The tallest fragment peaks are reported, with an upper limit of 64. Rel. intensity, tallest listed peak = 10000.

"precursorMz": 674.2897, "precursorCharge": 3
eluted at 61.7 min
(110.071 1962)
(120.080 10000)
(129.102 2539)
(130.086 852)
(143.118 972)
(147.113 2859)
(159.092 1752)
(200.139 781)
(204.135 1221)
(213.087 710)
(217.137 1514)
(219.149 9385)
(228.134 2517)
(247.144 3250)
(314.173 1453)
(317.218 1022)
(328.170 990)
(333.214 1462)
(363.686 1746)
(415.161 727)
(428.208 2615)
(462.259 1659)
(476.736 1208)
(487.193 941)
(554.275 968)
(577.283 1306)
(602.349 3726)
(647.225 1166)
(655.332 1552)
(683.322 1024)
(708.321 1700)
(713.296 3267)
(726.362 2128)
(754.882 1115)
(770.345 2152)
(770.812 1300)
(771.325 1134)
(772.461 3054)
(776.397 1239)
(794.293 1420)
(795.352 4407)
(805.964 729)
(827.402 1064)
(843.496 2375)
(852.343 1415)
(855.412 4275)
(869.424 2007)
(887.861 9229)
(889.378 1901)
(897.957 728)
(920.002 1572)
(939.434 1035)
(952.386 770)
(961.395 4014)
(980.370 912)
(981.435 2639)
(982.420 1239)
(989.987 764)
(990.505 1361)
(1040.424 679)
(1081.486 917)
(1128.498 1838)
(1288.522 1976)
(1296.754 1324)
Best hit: VFAYDHC[+57.0215]FWSMDESVK
Confidence: 99%
Intensity explained: 54% | Protein: Kinesin-like protein KIF13B (KIF13B, Q9NQT8) | Position in protein: 55-70 | Species: Homo sapiens | Residues the ladder does not order: S14-V15
Assignments: 110.071 is immonium H | 120.080 is immonium F | 129.102 is y1-H2O | 130.086 is y1-NH3 | 147.113 is y1 | 159.092 is immonium W | 219.149 is a2 | 247.144 is b2 | 333.214 is y3 | 462.259 is y4 | 487.193 is int(AYDH) | 577.283 is y5 | 708.321 is y6 | 713.296 is y11 2+ | 770.812 is y12 2+ | 795.352 is y7 | 852.343 is y13 2+ | 887.861 is y14 2+ | 952.386 is y15-H2O 2+ | 961.395 is y15 2+ | 981.435 is y8 | 1040.424 is b8 | 1128.498 is y9 | 1288.522 is y10

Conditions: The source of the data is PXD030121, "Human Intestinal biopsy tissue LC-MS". Sampled organism(s): Homo sapiens. Experimental condition: material: colon biopsy tissue; clinical group: severe ulcerative colitis; treatment: none (no infliximab history). Proteolytic enzyme: trypsin. The instrument in this experiment was Orbitrap Exploris 480; ions were fragmented by HCD.